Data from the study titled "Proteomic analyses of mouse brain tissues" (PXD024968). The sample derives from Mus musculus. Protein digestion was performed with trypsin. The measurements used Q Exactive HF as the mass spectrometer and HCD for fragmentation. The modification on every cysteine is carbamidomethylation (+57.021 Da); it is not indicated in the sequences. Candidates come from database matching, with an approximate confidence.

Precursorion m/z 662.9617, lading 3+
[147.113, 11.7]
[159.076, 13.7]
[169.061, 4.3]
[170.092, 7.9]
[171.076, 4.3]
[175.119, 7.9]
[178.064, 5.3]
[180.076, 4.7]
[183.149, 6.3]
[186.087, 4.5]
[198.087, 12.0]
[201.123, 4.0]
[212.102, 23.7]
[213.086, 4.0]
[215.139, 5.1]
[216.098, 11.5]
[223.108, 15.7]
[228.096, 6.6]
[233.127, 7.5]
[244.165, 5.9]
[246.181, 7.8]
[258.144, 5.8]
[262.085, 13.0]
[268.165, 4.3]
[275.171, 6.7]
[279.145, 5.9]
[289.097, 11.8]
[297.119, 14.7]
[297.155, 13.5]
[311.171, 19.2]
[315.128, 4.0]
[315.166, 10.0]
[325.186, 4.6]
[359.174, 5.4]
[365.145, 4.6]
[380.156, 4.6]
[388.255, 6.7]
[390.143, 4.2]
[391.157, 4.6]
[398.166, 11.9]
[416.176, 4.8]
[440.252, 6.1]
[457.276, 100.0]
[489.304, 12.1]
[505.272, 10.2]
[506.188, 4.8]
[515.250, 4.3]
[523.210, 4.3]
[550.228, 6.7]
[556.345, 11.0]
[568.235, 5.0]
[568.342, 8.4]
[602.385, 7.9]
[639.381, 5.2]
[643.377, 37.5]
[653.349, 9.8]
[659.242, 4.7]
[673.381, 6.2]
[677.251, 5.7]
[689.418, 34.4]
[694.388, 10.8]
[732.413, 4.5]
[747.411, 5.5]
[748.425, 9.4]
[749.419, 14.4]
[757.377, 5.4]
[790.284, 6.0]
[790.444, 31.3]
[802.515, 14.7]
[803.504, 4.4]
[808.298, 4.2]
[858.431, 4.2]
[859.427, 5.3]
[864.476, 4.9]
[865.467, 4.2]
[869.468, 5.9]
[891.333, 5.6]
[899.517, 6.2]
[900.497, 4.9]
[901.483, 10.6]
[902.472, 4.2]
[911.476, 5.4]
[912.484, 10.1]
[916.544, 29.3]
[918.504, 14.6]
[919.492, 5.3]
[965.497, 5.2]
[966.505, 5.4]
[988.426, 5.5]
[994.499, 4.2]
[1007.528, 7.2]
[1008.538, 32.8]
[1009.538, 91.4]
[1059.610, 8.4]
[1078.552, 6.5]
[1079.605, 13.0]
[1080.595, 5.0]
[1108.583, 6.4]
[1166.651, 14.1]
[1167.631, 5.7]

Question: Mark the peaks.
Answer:
147.11  y1 +K
246.18  y2 +V
457.28  y4 +PN
556.35  y5 +V
643.38  y6 +S
790.44  y7 +F
918.50  y8 +Q
315.13  b3 +EGQ
416.18  b4 +T
677.25  b6 +CT
808.30  b7 +M
440.25  y4-NH3
900.50  y8-H2O
901.48  y8-NH3
169.06  b2-H2O
297.12  b3-H2O
398.17  b4-H2O
659.24  b6-H2O
790.28  b7-H2O
891.33  b8-H2O
159.08  a2
311.17  internal VPN
390.14  internal QTC

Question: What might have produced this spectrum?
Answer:
- EGQTCTMTCQFSVPNVK | confident, 99%
Likely interfering peptide: SASYNLSLTLQK (2+, m/z 662.86): y2 275.17, y3 388.26, y4 489.30, y5 602.39, y6 689.42, y8 916.54, y9 1079.61